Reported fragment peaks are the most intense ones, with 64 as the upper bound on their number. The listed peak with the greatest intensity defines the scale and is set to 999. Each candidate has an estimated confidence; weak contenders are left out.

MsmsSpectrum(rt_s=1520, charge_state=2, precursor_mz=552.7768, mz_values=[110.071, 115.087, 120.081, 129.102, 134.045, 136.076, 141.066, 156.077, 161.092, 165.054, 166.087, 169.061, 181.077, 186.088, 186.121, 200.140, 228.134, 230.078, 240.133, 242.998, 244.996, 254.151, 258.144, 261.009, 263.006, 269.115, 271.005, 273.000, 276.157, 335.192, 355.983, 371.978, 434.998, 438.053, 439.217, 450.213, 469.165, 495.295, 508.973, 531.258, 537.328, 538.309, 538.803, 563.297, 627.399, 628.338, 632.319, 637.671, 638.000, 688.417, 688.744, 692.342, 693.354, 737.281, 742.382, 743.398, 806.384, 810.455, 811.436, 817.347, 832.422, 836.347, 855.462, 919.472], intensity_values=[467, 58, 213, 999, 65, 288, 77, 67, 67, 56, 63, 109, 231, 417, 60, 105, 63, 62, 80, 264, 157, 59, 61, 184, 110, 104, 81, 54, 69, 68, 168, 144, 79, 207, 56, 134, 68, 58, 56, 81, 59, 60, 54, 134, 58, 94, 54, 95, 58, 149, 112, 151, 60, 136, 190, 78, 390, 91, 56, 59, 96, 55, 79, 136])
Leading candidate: ANINEIRQM[+15.9949]
Confidence: very high
Other contenders: n/a
Modified residues: oxidation on M9
Chemical formula: C44H77N15O16S
Calculated mass: 1103.5393 Da
Precursor error: -0.3 ppm
Share of listed intensity explained: 22%
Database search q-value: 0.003
Protein match: Poly(rC)-binding protein 1 (PCBP1, Q15365)
Location: 300-308
Observed mass: 1103.539 Da
Order not fixed by the main ion series: A1-N2, Q8-M9
Annotated peaks: b2-NH3 = 169.061, b2 = 186.088, y3 = 450.213, y4 = 563.297, y5-CH4SO = 628.338, y5 = 692.342, y6-CH4SO = 742.382, y6 = 806.384, b7 = 811.436, y7 = 919.472

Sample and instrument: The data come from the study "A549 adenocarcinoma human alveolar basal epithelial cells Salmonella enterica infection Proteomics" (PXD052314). Organisms in this study: Escherichia coli and Homo sapiens. The sample: strain: A549; material: cells. Was there a digestion step? No, the peptides were measured without protease treatment. The mass spectrometer used was Orbitrap Exploris 480, with HCD as the fragmentation method.